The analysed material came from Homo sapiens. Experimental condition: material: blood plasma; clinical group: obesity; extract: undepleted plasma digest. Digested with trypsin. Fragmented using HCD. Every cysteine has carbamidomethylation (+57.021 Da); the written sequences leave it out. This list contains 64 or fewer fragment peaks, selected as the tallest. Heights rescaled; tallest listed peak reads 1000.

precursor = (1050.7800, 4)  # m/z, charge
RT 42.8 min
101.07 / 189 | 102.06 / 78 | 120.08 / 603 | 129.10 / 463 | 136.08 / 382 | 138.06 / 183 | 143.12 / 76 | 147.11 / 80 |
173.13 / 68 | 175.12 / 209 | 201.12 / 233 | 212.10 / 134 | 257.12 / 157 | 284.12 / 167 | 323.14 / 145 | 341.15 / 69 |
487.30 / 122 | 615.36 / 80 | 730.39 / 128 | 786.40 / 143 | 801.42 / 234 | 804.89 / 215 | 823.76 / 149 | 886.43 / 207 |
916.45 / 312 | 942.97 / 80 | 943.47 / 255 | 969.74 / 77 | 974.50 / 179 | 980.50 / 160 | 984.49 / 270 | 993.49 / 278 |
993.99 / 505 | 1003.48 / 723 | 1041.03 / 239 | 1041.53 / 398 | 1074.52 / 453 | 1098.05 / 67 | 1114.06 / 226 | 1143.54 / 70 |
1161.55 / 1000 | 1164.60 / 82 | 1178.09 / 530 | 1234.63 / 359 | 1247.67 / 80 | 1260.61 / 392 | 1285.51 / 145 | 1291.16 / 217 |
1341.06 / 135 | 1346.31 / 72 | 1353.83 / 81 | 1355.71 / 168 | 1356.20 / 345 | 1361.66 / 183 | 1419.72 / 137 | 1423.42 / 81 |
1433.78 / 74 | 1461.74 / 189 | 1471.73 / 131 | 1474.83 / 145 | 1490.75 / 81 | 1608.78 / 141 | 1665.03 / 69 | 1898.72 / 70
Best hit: YIFHNFMERLWAYLTIQQLLEQTVSASDADQQALR isolated at M+1 [highly likely]
Modified residues: none
Molecular formula: C190H288N50O56S
Calculated mass: 4198.0946 Da
Bonds covered: 20 of 34
Observed mass: 4199.091 Da (M+1 peak)
Residues the ladder does not order: Y1-A12, I16-Q17, Q32-L34
Ion assignments: imm(Q) 101.07, imm(E) 102.06, imm(F) 120.08, imm(Y) 136.08, int(TV-CO) 173.13, y1 175.12, int(TV) 201.12, int(QQ) 257.12, y4 487.30, y5 615.36, y6 730.39, y7 801.42, b12++ 804.89, b13++ 886.43, y8 916.45, b14++ 942.97, b14++ iso1 943.47, b23+++ 980.50, b15-H2O++ 984.49, b15++ 993.49, b15++ iso1 993.99, y9 1003.48, b16-H2O++ 1041.03, b16-NH3++ 1041.53, y10 1074.52, b17++ 1114.06, y11-H2O 1143.54, y11 1161.55, b18++ 1178.09, b19++ 1234.63, y12 1260.61, b20++ 1291.16, b21++ 1355.71, y13 1361.66, b22++ 1419.72, b23-NH3++ 1461.74, y14-H2O 1471.73, b12 1608.78